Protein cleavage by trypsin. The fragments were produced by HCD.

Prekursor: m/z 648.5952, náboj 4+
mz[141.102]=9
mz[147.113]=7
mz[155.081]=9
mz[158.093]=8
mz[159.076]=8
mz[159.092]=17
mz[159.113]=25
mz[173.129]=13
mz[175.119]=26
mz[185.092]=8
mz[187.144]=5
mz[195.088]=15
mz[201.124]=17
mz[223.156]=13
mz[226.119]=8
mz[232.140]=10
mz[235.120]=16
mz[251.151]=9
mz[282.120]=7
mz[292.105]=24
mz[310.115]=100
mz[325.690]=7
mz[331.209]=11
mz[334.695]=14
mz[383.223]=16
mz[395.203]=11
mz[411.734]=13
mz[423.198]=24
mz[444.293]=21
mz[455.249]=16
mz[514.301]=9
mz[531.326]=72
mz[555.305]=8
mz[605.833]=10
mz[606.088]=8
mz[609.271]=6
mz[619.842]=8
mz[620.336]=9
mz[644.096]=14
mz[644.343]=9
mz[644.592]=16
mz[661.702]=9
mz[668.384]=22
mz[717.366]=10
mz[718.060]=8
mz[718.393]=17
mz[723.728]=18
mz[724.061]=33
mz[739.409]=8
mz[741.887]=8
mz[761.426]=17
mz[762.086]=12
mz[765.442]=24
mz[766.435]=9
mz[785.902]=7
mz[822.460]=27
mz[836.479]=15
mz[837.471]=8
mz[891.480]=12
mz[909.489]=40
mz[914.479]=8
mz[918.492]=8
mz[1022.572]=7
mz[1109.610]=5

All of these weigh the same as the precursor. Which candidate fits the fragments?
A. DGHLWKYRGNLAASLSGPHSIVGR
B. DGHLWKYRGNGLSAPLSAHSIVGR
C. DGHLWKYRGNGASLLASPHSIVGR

Result: A, DGHLWKYRGNLAASLSGPHSIVGR. Matched b and y ion counts: 23 for A, 14 for B and 15 for C.

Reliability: 0.99
Peak labels: 175.119 -> y1, 232.140 -> y2, 331.209 -> y3, 444.293 -> y4, 531.326 -> y5, 668.384 -> y6, 334.695 -> y6++, 765.442 -> y7, 383.223 -> y7++, 822.460 -> y8, 411.734 -> y8++, 909.489 -> y9, 455.249 -> y9++, 1022.572 -> y10, 1109.610 -> y11, 555.305 -> y11++, 661.702 -> y19+++, 723.728 -> y20+++, 761.426 -> y21+++, 619.842 -> y23++++, 310.115 -> b3, 423.198 -> b4, 609.271 -> b5, 741.887 -> b13++, 158.093 -> y1-NH3, 514.301 -> y5-NH3, 325.690 -> y6-H2O++, 891.480 -> y9-H2O, 837.471 -> y17-H2O++, 292.105 -> b3-H2O, 282.120 -> a3, 395.203 -> a4, 644.096 -> precursor-H2O++++, 644.343 -> precursor-NH3++++, 155.081 -> int GP, 159.076 -> int AS, 173.129 -> int SL-CO, 195.088 -> int GH, 201.124 -> int SL, 223.156 -> int HL-CO, 235.120 -> int PH, 251.151 -> int HL, 159.092 -> imm W, 644.592 -> precursor-NH3++++ 13C, 724.061 -> y20+++ 13C